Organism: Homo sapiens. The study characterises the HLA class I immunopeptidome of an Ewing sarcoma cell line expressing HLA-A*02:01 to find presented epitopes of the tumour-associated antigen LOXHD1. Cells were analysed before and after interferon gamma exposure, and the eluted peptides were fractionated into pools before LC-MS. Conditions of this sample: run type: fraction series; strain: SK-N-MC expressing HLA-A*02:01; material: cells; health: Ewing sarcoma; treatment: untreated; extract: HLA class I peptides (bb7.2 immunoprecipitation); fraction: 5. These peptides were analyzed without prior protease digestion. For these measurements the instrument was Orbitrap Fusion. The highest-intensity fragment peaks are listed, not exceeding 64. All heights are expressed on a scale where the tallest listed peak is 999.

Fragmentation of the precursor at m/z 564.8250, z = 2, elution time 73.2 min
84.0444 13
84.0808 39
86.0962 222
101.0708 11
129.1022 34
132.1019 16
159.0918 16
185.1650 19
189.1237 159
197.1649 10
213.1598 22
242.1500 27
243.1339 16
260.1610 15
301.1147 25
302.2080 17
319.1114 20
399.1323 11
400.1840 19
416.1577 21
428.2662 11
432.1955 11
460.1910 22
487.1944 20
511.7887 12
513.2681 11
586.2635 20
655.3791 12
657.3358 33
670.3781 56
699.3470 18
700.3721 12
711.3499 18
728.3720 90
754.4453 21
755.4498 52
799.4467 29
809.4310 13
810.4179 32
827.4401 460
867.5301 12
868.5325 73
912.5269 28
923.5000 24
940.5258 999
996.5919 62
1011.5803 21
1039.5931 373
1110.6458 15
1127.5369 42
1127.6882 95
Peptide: KLWNDAVIVA - 99%
Molecular formula: C53H85N13O14
Monoisotopic mass: 1127.6339 Da
Intensity explained: 79%
Backbone bonds with an ion: 6 of 9
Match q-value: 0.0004
Protein match: Tetratricopeptide repeat protein 17 (TTC17, Q96AE7)
Taxon: Homo sapiens
Neutral mass: 1127.635 Da
Order not fixed by the main ion series: K1-W3, N4-D5
Fragment ions:
m/z 84.0808: imm(K-NH3)
m/z 86.0962: imm(L/I)
m/z 159.0918: imm(W)
m/z 185.1650: internal VI-CO
m/z 189.1237: y2
m/z 213.1598: internal VI
m/z 301.1147: internal NDA
m/z 302.2080: y3
m/z 400.1840: internal NDAV
m/z 416.1577: internal WND
m/z 428.2662: b3
m/z 487.1944: internal WNDA
m/z 511.7887: b9-NH3(2+)
m/z 657.3358: b5
m/z 711.3499: b6-NH3
m/z 728.3720: b6
m/z 799.4467: a7
m/z 809.4310: b7-H2O
m/z 810.4179: b7-NH3
m/z 827.4401: b7
m/z 912.5269: a8
m/z 923.5000: b8-NH3
m/z 940.5258: b8
m/z 1039.5931: b9